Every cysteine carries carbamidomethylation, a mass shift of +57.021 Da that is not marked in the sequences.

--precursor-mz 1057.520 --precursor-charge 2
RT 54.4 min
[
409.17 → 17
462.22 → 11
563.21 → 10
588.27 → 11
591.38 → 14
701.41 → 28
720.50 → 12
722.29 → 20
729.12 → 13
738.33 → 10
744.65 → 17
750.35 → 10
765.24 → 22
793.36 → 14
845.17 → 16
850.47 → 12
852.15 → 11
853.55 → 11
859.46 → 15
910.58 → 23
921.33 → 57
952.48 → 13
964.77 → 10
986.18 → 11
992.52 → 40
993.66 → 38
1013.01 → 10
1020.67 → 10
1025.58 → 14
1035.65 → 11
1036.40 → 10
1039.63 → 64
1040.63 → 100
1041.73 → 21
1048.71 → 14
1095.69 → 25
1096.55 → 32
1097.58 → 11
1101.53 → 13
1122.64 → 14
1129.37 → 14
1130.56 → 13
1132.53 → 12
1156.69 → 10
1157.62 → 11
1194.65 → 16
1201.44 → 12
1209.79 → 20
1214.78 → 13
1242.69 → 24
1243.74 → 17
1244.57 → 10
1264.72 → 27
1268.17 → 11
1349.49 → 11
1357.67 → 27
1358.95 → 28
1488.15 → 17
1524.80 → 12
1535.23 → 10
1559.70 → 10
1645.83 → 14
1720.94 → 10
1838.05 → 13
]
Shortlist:
  SGEPVSAEDLHAAGAMTVIMK [probable]
Formula: C89H148N24O31S2
Theoretical neutral mass: 2113.0184 Da
Explained intensity: 25%
Bonds covered: 9 of 20
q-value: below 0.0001
Protein: Formate--tetrahydrofolate ligase (fhs, A0A9X5LTF9)
Residues: 231-251
Species: Cutibacterium granulosum
Neutral mass: 2113.025 Da
Order not shown by the fragments: S1-E8, T17-K21
Ions assigned: 591.38 = y5, 722.29 = y6, 793.36 = y7, 850.47 = y8, 921.33 = y9, 992.52 = y10, 1129.37 = y11, 1242.69 = y12, 1357.67 = y13, 1122.64 = b11, 1264.72 = b13, 1048.71 = parent-H2O(2+), 1243.74 = y12 isotope

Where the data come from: Taxon: Cutibacterium granulosum DSM 20700. The digesting enzyme was trypsin. Instrument = Orbitrap Fusion Lumos; fragmentation = CID. Low-resolution MS/MS; allow 0.5 m/z on fragment masses.